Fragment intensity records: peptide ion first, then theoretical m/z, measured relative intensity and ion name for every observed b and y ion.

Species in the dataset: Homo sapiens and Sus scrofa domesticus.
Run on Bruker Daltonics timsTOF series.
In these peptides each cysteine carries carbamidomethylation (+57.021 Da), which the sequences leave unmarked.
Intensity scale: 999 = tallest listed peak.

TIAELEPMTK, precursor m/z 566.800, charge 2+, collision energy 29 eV
215.139 125 b2
248.160 143 y2
286.176 95 b3
379.201 87 y3
415.219 142 b4
476.254 999 y4
528.303 56 b5
605.296 153 y5
657.345 103 b6
718.380 359 y6
847.423 399 y7
918.460 838 y8

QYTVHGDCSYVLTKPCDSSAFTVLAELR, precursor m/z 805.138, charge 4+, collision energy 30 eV
288.203 490 y2
350.721 920 y6^2
401.245 725 y7^2
417.246 744 y3
488.283 568 y4
601.367 999 y5
629.304 783 b5
700.435 401 y6
801.483 401 y7
897.956 548 y16^2
948.551 470 y8
954.498 529 y17^2
1056.462 598 b18^2
1099.978 607 b19^2
1135.496 304 b20^2
1209.031 872 b21^2

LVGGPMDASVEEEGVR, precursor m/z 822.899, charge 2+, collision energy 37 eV
331.209 232 y3
589.294 545 y5
670.323 999 b7
718.337 898 y6
741.360 747 b8
817.405 575 y7
904.437 222 y8
975.474 525 y9
1056.503 434 b11
1090.501 696 y10
1314.588 343 b13
1318.594 515 y12
1375.616 202 y13
1432.637 293 y14

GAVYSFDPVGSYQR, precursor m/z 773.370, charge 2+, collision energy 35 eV
391.198 735 b4
466.241 999 y3
478.230 641 b5
610.294 509 y5
625.298 236 b6
709.363 462 y6
740.325 377 b7
806.416 594 y7
921.442 754 y8
1068.511 537 y9
1080.500 490 b11
1155.543 377 y10
1318.606 547 y11
1371.622 254 b13

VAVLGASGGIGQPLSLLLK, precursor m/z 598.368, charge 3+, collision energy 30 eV
373.281 820 y3
383.265 439 b4
392.271 942 y7^2
440.287 601 b5
486.365 471 y4
511.324 877 b6
541.353 650 y10^2
573.397 366 y5
655.377 414 b8
686.481 300 y6
712.399 682 b9
783.534 999 y7
825.483 235 b10
882.504 309 b11
911.592 357 y8
968.614 512 y9
1138.719 89 y11

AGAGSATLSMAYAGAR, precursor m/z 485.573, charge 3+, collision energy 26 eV
374.215 980 y4
537.278 213 y5
556.282 389 y11^2
608.315 999 y6
826.388 453 y8
1040.519 592 y10

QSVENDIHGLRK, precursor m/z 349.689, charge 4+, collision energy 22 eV
237.163 598 y4^2
303.214 350 y2
305.693 776 y5^2
362.235 388 y6^2
416.298 382 y3
419.748 490 y7^2
444.209 363 b4
473.319 999 y4
476.770 503 y8^2
541.291 821 y9^2
610.378 732 y5
723.462 57 y6
838.489 318 y7

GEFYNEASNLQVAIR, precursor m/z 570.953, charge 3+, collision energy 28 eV
334.140 235 b3
359.240 502 y3
458.309 999 y4
497.203 360 b4
586.367 431 y5
607.828 535 y11^2
611.246 153 b5
699.451 246 y6
740.289 98 b6
762.894 573 y13^2
811.326 279 b7
813.494 131 y7
898.358 207 b8
900.526 246 y8
971.563 268 y9
1012.401 213 b9
1125.485 49 b10

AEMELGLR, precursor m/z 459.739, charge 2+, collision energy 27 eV
288.203 161 y2
332.127 340 b3
345.224 523 y3
458.309 999 y4
587.351 624 y5
718.392 903 y6
847.434 218 y7

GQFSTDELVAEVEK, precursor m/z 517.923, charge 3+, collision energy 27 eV
375.224 759 y3
420.188 493 b4
458.753 453 y8^2
504.266 599 y4
575.304 999 y5
636.262 706 b6
674.372 493 y6
765.305 599 b7
787.456 160 y7
916.499 120 y8
1031.526 546 y9

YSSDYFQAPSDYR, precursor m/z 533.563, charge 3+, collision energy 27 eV
319.151 877 y5^2
338.182 589 y2
453.162 518 b4
453.209 216 y3
540.241 266 y4
616.225 496 b5
637.294 740 y5
708.331 999 y6
763.293 481 b6
836.390 374 y7

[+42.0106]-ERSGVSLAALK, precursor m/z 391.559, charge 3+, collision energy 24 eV
260.197 425 y2
286.145 999 b5^2
331.234 545 y3
402.271 517 y4
571.283 553 b5
602.387 708 y6
658.315 886 b6
771.400 64 b7
913.474 397 b9

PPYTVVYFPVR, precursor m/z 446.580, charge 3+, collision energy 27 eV
274.187 314 y2
358.176 234 b3
371.240 674 y3
459.224 331 b4
518.309 394 y4
558.292 731 b5
657.361 548 b6
681.372 999 y5
780.440 582 y6
820.424 263 b7